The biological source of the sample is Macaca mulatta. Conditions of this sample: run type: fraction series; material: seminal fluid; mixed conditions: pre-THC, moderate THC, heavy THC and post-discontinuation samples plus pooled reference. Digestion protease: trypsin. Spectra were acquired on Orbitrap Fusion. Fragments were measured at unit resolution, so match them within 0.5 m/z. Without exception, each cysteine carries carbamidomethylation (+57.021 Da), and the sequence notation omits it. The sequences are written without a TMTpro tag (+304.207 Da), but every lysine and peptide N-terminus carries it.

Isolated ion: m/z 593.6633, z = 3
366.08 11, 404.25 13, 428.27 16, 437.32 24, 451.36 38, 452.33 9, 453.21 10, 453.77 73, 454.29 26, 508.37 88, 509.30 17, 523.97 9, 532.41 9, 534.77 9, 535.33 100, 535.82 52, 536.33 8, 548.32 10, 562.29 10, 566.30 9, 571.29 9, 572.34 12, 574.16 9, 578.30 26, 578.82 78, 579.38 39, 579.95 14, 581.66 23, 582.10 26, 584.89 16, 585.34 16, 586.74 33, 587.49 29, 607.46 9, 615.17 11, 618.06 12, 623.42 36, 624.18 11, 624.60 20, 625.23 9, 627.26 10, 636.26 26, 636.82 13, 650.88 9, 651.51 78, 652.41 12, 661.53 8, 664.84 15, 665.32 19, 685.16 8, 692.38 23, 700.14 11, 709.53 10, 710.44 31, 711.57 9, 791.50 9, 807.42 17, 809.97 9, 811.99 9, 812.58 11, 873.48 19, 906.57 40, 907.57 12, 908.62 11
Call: SSQSLVYSDGK, probability 0.99
Elemental formula: C65[13C]14H129N15[15N]4O26 | Calculated mass: 1777.9707 Da | Bond coverage: 8 of 10 | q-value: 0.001 | Order taken from the database: S1-S2, S4-L5
Marked peaks: 404.25 -> b5++, 437.32 -> y5++, 451.36 -> y1+, 452.33 -> y1+ M+1, 453.77 -> b6++, 508.37 -> y2+, 509.30 -> y2+ M+1, 535.33 -> b7++, 578.82 -> b8++, 586.74 -> y8++, 607.46 -> b3+, 623.42 -> y3+, 650.88 -> y9++, 664.84 -> b10++, 692.38 -> y4-H2O+, 710.44 -> y4+, 711.57 -> y4+ M+1, 807.42 -> b5+, 873.48 -> y5+, 906.57 -> b6+, 907.57 -> b6+ M+1